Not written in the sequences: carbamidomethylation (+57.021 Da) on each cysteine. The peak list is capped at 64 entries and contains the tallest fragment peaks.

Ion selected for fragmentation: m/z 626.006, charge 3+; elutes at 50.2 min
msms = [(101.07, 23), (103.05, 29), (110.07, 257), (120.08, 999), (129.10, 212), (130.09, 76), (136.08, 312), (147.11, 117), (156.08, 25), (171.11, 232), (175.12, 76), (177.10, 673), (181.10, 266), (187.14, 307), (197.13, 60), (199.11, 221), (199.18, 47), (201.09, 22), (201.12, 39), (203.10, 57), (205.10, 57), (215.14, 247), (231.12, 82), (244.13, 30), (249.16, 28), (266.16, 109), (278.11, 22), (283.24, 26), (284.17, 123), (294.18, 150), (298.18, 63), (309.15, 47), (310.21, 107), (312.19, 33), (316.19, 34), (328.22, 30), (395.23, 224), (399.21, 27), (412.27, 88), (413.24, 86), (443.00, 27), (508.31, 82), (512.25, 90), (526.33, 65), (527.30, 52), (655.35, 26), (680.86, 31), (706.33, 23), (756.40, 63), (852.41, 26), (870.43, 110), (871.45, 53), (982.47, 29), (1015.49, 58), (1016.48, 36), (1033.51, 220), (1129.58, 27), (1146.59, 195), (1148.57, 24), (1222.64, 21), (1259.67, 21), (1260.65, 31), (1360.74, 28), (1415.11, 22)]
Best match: GFPTLTIIYNTQDKHK, 99%
Modified residues: none; Formula: C86H134N22O25; Monoisotopic mass: 1874.9890 Da; Intensity explained: 82%; Bonds covered: 11 of 15; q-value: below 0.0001; Order not fixed by the main ion series: G1-F2, P3-L5, Y9-N10
Labelled peaks: 101.07 [Q immonium] | 110.07 [H immonium] | 120.08 [F immonium] | 129.10 [y1-H2O] | 130.09 [y1-NH3] | 136.08 [Y immonium] | 147.11 [y1] | 171.11 [internal PT-CO] | 177.10 [a2] | 181.10 [internal PT-H2O] | 187.14 [internal TL-CO] | 197.13 [internal TL-H2O] | 199.11 [internal PT] | 205.10 [b2] | 215.14 [internal TL] | 244.13 [internal DK] | 266.16 [y2-H2O] | 278.11 [internal YN] | 284.17 [y2] | 294.18 [internal PTL-H2O] | 298.18 [internal TLT-H2O] | 310.21 [internal LTI-H2O] | 312.19 [internal PTL] | 316.19 [internal TLT] | 328.22 [internal LTI] | 412.27 [y3] | 413.24 [internal PTLT] | 526.33 [internal PTLTI] | 527.30 [y4] | 655.35 [y5] | 680.86 [y11(2+)] | 756.40 [y6] | 1015.49 [y8-H2O] | 1016.48 [y8-NH3] | 1033.51 [y8] | 1129.58 [y9-NH3] | 1146.59 [y9] | 1259.67 [y10] | 1360.74 [y11]

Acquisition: Digestion of the proteins employed trypsin. Note that the instrument was Q Exactive.